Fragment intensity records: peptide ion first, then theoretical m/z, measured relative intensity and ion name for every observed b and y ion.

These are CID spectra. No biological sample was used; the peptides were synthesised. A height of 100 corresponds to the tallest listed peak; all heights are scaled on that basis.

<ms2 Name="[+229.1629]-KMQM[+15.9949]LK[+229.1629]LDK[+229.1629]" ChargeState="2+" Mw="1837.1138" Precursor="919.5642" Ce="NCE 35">
<x>358.265 376.276 489.306 617.364 731.930 961.645 1074.729 1221.764 1349.823 1462.853 1480.863</x>
<relInt>75 100 39 8 23 16 23 21 25 44 25</relInt>
<ion>"b1" "y1" "b2" "b3" "b8++" "y4" "y5" "y6" "y7" "b8" "y8"</ion>
</ms2>

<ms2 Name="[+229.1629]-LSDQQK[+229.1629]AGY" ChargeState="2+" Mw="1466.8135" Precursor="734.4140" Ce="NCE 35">
<x>343.254 430.286 545.313 579.848 615.366 643.877 667.398 673.372 795.456 801.430 923.515 1038.542 1125.574</x>
<relInt>14 8 100 50 50 36 13 8 7 10 69 9 30</relInt>
<ion>"b1" "b2" "b3" "b6++" "b7++" "b8++" "y4" "b4" "y5" "b5" "y6" "y7" "y8"</ion>
</ms2>

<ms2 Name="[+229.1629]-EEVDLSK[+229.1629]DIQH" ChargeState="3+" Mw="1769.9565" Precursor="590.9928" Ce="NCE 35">
<x>284.135 397.219 435.256 478.772 488.255 512.246 535.314 630.366 642.361 687.879 702.351 706.883 744.422 808.451 815.435</x>
<relInt>2 4 2 2 2 1 27 7 2 48 18 1 38 100 2</relInt>
<ion>"y2" "y3" "y5++" "y6++" "b2" "y4" "y7++" "b7++" "y9++" "b8++" "b4" "y10++" "b9++" "b10++" "b5"</ion>
</ms2>